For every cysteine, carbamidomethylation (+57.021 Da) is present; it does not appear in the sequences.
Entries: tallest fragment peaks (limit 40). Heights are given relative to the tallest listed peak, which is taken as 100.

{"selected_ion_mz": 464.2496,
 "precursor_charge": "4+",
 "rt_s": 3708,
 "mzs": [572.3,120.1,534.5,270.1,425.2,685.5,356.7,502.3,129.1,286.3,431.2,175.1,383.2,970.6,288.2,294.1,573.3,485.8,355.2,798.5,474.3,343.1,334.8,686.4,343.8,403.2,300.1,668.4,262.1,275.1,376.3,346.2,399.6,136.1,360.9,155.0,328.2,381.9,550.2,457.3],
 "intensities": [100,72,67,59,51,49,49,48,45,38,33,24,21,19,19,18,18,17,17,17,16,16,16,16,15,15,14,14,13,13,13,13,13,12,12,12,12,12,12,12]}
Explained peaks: 120.1 Imm-F | 129.1 a2+ | 175.1 y1+ | 288.2 y2+ | 294.1 b3+ | 300.1 b6++ | 356.7 y9+++ | 403.2 a4+ | 425.2 y3+ | 431.2 b4+ | 457.3 y7++ | 474.3 a5+ | 485.8 y8++ | 502.3 b5+ | 534.5 y9++ | 572.3 y4+ | 573.3 y4+ isotope | 685.5 y5+ | 798.5 y6+ | 970.6 y8+
Top candidate: GVHHAPSTPGDLLFHIR, 99%
Precursor error: -0.2 ppm
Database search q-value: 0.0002
Protein: Dyp-type peroxidase (HKX05_05135, A0A7Y7QZ37)
Location: 95-111
Measured neutral mass: 1852.969 Da
Order not shown by the fragments: G1-H3, S7-T8

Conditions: The study covers Rhizobium sp. Leaf68 and Sphingomonas sp. Leaf257. Enzymatic digestion was performed using trypsin. The instrument in this experiment was Orbitrap Fusion; ions were fragmented by HCD. Fragments were measured at unit resolution, so match them within 0.5 m/z.